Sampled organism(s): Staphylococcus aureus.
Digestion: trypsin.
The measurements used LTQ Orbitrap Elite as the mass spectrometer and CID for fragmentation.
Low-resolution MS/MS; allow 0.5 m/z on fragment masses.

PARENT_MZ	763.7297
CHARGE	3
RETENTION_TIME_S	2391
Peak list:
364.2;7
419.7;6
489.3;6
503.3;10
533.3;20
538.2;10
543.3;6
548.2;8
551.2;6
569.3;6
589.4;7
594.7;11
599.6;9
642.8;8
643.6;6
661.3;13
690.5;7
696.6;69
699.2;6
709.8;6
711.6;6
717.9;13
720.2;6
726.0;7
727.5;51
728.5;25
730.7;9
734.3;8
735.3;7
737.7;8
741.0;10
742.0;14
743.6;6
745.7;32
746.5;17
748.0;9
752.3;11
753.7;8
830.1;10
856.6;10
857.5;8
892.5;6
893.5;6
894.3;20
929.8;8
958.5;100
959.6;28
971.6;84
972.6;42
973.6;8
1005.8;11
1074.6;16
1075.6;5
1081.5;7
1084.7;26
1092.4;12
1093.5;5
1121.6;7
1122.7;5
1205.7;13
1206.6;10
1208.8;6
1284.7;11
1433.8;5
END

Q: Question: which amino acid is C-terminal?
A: The residue is lysine (K).

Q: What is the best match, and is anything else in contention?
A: SDDNAKNFISLLDEPNVAAKK (very strong, 99%)

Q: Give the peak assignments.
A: 503.3 (b5+ or b9++), 599.6 (y11++), 696.6 (y19+++), 727.5 (y7+), 728.5 (y7+ isotope), 830.1 (y15++), 856.6 (y8+), 892.5 (b8+), 894.3 (y16++), 929.8 (y17++), 971.6 (y9+), 1074.6 (b10-H2O+), 1075.6 (b10-H2O+ isotope), 1084.7 (y10+), 1205.7 (b11+), 1206.6 (b11+ isotope), 1284.7 (y12+), 1433.8 (b13+)

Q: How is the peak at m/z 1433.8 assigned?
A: For m/z 1433.8, the assignment is b13+: the first 13 residues (SDDNAKNFISLLD), charge 1+.

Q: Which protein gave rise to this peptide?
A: Tryptophan--tRNA ligase (trpS, P67592), residues 197 to 217.